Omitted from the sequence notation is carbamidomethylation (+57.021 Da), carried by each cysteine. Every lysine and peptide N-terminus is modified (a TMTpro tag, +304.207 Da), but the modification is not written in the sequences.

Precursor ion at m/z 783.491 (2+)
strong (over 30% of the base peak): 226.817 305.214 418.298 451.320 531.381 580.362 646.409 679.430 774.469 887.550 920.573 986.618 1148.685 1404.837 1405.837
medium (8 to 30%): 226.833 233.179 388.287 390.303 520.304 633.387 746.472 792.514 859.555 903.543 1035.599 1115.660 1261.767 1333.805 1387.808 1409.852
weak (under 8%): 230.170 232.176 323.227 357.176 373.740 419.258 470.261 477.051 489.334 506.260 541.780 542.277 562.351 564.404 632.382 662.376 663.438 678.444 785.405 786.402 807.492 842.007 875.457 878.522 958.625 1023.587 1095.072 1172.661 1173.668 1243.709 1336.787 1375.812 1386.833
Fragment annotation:
418.30	b1
451.32	y1
646.41	b3
774.47	b4
887.55	b5
679.43	y3
986.62	b6
580.36	y2
920.57	y5
305.21	tag ion
1148.69	y7
531.38	b2
390.30	a1
1115.66	b7
1035.60	y6
792.51	y4
903.54	y5-NH3
357.18	int. IDQ
562.35	y2-H2O
470.26	int. IDQL
958.63	a6
Peptide call: IIDQLVEK (99%)
Modified residues: only the fixed ones
Explained intensity: 58%
Bond coverage: 7 of 7
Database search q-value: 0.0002
Order taken from the database: none
Probable second peptide in the scan: NTLLLSSTDKQVNDIAENIK (4+), giving b2 520.30, y2 564.40, b3 633.39, y3 678.44, b4 746.47, y4 807.49, b5 859.56, y5 878.52

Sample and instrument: Enzyme: trypsin. Acquisition instrument: Orbitrap Fusion Lumos.